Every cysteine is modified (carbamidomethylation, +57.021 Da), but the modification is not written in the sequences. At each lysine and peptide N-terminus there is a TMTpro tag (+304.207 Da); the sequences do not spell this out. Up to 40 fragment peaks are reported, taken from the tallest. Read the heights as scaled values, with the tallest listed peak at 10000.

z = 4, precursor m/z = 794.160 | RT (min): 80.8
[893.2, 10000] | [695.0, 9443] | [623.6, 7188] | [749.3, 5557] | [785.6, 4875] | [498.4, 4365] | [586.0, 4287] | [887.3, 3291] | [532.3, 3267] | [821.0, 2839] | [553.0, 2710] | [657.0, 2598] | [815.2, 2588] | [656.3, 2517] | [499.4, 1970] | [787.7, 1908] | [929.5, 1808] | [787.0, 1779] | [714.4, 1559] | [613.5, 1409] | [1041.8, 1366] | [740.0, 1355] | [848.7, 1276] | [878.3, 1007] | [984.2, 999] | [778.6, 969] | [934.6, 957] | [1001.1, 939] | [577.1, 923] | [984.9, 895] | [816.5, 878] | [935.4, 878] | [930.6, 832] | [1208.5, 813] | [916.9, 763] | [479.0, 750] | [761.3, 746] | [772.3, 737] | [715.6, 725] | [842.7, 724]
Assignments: {"498.4": "y4", "613.5": "y5 +D", "714.4": "y6 +T", "929.5": "y8 +NT", "479.0": "b6^2+", "553.0": "b12^3+", "878.3": "b13^2+ +V", "586.0": "b13^3+", "934.6": "b14^2+ +I", "623.6": "b14^3+", "984.2": "b15^2+ +V", "1041.8": "b16^2+ +D", "695.0": "b16^3+", "749.3": "b17^3+ +Y", "821.0": "b19^3+ +NT", "893.2": "b21^3+ +TD", "499.4": "y4 isotope", "715.6": "y6 isotope", "930.6": "y8 isotope"}
Best candidate: IQGSEHLYNDHGVIVDYNTTDPLIR [secure]
PTMs: only the fixed ones; Bonds covered: 10 of 24; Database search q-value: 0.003; From protein: Tensin-3 (TNS3, Q68CZ2); Residues: 305-329; Order taken from the database: I1-H6, L7-G12, N18-T19, P22-R25

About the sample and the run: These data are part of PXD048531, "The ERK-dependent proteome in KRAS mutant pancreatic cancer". Sample source (organism): Homo sapiens. The sample: material: cultured cells; health: pancreatic ductal adenocarcinoma (KRAS mutant); extract: total peptides (global proteome); multiplexed conditions: SCH772984 1 uM vs vehicle (DMSO), 1 h and 24 h; fraction: 15. The proteins underwent trypsin digestion. These are CID spectra acquired on Orbitrap Fusion Lumos. Fragment tolerance: 0.5 m/z.